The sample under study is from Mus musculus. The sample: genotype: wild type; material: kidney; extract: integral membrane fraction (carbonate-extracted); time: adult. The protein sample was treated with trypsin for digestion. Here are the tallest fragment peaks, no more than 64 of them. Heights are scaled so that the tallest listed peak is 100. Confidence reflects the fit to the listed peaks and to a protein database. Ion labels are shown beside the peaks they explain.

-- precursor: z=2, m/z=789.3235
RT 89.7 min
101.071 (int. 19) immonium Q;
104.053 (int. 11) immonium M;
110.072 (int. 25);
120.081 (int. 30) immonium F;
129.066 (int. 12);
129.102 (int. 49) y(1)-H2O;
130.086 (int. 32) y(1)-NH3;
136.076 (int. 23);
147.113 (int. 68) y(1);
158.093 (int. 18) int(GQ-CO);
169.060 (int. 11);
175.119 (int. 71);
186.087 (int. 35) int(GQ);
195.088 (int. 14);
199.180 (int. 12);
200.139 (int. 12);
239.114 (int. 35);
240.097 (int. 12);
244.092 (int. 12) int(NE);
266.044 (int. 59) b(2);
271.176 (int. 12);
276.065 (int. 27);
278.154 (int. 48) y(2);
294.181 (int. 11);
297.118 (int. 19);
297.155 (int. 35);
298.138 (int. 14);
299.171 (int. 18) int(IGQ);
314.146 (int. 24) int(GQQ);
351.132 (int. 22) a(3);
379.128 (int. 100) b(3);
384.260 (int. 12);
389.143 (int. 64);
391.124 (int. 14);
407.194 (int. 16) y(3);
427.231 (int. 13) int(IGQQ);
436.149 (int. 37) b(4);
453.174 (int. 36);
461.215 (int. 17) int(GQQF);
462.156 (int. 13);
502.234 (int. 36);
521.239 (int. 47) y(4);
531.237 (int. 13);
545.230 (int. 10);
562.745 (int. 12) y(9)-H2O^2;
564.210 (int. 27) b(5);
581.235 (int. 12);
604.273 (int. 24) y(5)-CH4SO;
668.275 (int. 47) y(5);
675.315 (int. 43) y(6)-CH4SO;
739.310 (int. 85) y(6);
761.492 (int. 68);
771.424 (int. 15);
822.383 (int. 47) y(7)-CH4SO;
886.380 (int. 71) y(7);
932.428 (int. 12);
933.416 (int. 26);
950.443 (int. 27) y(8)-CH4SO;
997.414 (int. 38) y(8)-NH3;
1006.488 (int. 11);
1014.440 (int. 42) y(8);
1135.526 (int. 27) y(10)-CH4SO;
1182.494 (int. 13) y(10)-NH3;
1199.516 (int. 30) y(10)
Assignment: NC[+47.9847]IGQQFAM[+15.9949]NEMK
Certainty: 90%
Formula: C62H100N18O24S3
Theoretical neutral mass: 1576.6320 Da
Share of listed intensity explained: 64%
Cleavages seen: 11 of 12
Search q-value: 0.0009
From protein: Cytochrome P450 4B1 (Cyp4b1, Q64462)
Position in protein: 452-464
Taxon: Mus musculus
Neutral mass: 1576.632 Da